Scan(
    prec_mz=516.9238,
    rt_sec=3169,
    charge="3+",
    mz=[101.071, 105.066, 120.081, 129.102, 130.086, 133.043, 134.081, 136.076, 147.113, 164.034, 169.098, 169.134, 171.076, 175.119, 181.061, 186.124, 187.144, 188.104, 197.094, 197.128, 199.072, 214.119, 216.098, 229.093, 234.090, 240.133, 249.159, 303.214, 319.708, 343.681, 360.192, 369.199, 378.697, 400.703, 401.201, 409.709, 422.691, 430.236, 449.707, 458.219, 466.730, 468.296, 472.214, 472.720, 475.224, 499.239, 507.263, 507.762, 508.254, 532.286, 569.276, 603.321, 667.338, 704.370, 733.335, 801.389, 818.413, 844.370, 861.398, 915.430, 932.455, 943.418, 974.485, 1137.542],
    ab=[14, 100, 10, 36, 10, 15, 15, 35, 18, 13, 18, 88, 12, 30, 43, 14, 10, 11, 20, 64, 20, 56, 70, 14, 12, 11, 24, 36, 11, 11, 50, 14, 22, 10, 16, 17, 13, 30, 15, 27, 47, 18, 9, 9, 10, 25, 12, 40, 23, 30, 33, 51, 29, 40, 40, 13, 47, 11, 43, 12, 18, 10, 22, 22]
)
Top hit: SQPVYIQYSNH[+57.0215]R
ID confidence: fairly confident, 90%
Elemental formula: C68H101N21O21
Theoretical neutral mass: 1547.7481 Da
Error: +1.0 ppm
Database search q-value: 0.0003
Source protein: Polypyrimidine tract-binding protein 3 (PTBP3, O95758)
Residues: 123-134
Neutral mass: 1547.750 Da
Residues whose order the peaks leave open: S1-Q2, P3-V4, Y8-N10
Fragment ions: 216.10: b2, 360.19: int(PVY), 861.40: y6, 733.34: y5, 136.08: imm(Y), 569.28: y8²⁺, 175.12: y1, 667.34: y10²⁺, 1137.54: y8, 974.49: y7, 199.07: b2-NH3, 369.20: y2, 101.07: imm(Q), 422.69: y6-NH3²⁺, 844.37: y6-NH3, 188.10: a2

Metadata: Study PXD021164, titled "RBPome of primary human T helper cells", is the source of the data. The biological material was derived from Homo sapiens. Sample conditions: material: CD4+ T helper cells (TH0 culture); treatment: UV crosslinking; extract: oligo-dT RNA interactome capture eluate, RNase treated. The proteins had been digested by trypsin. The instrument in this experiment was Q Exactive HF; ions were fragmented by HCD.